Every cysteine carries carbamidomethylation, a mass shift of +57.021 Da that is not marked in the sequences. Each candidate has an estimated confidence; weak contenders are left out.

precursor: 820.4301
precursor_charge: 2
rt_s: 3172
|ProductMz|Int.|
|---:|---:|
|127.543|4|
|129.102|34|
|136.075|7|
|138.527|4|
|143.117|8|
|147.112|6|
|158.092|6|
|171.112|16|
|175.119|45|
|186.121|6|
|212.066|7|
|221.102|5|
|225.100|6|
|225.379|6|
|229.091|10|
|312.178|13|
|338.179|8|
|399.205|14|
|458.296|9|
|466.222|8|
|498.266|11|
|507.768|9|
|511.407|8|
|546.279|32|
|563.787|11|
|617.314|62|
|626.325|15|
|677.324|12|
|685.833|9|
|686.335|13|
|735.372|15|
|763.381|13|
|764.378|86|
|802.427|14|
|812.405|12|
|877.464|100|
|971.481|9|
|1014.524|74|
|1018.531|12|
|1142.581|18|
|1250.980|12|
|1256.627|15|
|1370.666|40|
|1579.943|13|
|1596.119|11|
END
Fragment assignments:
y1 +R 175.119
y2 +H 312.178
y3 +S 399.205
y4 +F 546.279
y5 +A 617.314
y6 +F 764.378
y7 +L 877.464
y8 +H 1014.524
y8++ 507.768
y9 +Q 1142.581
y10 +N 1256.627
y11 +N 1370.666
y11++ 685.833
y12++ +V 735.372
b2 +VA 171.112
b5 +VNN 498.266
b6 +Q 626.325
b7 +H 763.381
y1-NH3 158.092
y11-NH3++ 677.324
a2 143.117
int. NN 229.091
y11++ M+1 686.335
Top candidate: VAVNNQHLFAFSHR
Certainty: firm, 99%
Modifications: none; Explained intensity: 75%; Bond coverage: 12 of 13; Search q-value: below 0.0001; Source protein: Galectin (MEDL_52989, A0A8S3UEL1); Observed mass: 1638.846 Da; Residues whose order the peaks leave open: V1-A2

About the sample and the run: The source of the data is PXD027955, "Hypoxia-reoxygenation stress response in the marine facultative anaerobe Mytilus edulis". organism=Mytilus edulis. The sample: material: digestive gland mitochondria; extract: phosphoprotein enrichment; treatment: normoxic control. Enzyme used for proteolysis: trypsin. Acquisition was done on Q Exactive.